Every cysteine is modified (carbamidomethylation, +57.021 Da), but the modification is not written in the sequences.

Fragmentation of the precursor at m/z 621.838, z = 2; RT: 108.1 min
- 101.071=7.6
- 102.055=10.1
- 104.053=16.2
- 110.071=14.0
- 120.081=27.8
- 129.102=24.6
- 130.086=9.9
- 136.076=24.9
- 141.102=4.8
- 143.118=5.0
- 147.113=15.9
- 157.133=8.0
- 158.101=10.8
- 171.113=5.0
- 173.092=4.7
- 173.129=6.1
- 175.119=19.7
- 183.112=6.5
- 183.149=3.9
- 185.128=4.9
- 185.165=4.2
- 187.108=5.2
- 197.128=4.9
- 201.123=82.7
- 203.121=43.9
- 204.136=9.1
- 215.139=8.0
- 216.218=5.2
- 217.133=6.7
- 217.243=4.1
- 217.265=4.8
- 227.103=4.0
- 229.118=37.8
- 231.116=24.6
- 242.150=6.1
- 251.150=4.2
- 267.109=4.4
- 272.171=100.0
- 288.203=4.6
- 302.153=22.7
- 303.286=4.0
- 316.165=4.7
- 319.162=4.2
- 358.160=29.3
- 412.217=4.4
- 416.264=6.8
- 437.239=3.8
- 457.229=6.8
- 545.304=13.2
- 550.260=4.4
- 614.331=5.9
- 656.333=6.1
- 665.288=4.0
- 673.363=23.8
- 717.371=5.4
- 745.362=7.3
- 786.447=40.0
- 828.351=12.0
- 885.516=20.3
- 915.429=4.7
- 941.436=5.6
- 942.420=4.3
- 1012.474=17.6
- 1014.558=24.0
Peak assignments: {"175.119": "y1 +R", "288.203": "y2 +I", "416.264": "y3 +Q", "545.304": "y4 +E", "673.363": "y5 +Q", "786.447": "y6 +L", "885.516": "y7 +V", "1014.558": "y8 +E", "229.118": "b2 +DI", "358.160": "b3 +E", "457.229": "b4 +V", "656.333": "y5-NH3", "201.123": "a2", "101.071": "imm Q", "102.055": "imm E"}
Potential peptides:
- DIEVLQEQIR - 99%
Formula: C53H91N15O19; Monoisotopic mass: 1241.6616 Da; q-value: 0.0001; Protein match: Protein FAM81A (FAM81A, Q8TBF8); Protein's organism: Homo sapiens; Order not fixed by the main ion series: D1-I2
Another precursor seems to contribute: MVALYDYDPR, 2+, precursor 621.80. Ions: b2 231.116, y2 272.171, b3 302.153, y4 550.260, y5 665.288, y6 828.351, y7 941.436, y8 1012.474

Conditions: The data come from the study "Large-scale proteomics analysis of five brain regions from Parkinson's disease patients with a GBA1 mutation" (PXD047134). The sample comes from Homo sapiens. Experimental condition: material: brain tissue; clinical group: idiopathic Parkinson's disease. The protease here was trypsin. The instrument in this experiment was Q Exactive HF; ions were fragmented by HCD.